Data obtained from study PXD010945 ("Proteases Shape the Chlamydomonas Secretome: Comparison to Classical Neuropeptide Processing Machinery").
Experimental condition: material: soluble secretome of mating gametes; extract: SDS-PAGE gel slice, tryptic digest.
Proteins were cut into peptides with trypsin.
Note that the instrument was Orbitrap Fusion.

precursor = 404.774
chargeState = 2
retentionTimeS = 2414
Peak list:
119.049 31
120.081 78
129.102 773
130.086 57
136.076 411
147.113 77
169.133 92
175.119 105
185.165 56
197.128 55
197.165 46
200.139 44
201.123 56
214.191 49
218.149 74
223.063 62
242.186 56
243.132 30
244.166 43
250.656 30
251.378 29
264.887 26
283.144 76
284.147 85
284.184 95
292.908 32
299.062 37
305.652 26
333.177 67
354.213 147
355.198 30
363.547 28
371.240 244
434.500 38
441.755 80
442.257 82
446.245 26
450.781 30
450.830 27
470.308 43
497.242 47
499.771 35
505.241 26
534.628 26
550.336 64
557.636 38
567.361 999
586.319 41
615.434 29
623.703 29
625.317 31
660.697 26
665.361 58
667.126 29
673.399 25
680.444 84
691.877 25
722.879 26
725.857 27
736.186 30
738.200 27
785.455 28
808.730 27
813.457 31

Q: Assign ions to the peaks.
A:
175.119,y1 +R
371.240,y3 +PV
470.308,y4 +V
567.361,y5 +P
284.184,y5++
680.444,y6 +I
242.186,b2 +KI
354.213,y3-NH3
550.336,y5-NH3
214.191,a2

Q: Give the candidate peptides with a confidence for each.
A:
* KIPVPVR	99%

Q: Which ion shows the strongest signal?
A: Peak m/z 567.361 -> y5: the last 5 residues (PVPVR), charge 1+.

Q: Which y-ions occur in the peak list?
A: y1, y3, y4, y5 and y6.

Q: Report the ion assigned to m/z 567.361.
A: The ion at m/z 567.361 is y5, corresponding to the last 5 residues (PVPVR), charge 1+.